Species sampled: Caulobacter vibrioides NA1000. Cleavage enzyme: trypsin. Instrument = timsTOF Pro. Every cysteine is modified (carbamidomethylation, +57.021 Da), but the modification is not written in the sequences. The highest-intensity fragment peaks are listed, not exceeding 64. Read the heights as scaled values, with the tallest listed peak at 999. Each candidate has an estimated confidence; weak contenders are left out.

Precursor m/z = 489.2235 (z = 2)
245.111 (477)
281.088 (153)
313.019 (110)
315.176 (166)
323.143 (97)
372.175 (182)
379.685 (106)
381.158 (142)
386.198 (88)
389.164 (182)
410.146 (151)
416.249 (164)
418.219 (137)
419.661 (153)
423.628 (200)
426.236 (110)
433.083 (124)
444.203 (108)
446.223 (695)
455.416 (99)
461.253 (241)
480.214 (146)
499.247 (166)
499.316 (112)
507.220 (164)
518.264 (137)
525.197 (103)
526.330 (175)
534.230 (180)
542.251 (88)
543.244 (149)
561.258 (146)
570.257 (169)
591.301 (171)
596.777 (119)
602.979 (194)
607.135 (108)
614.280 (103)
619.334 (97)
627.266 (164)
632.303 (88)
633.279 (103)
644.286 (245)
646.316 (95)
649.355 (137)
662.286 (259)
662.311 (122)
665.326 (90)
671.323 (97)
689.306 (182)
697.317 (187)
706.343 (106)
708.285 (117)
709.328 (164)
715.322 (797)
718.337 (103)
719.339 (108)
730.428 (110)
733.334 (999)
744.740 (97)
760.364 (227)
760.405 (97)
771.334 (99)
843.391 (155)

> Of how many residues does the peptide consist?
The peptide is 9 residues long.

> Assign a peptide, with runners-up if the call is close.
#1 TDKTDTAPE	probable, 95%

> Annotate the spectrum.
245.11 [y2] | 323.14 [b6-NH3++] | 372.18 [y7-H2O++] | 446.22 [b4] | 480.21 [precursor-H2O++] | 543.24 [b5-H2O] | 561.26 [b5] | 633.28 [y6] | 644.29 [b6-H2O] | 662.31 [b6] | 715.32 [b7-H2O] | 733.33 [b7]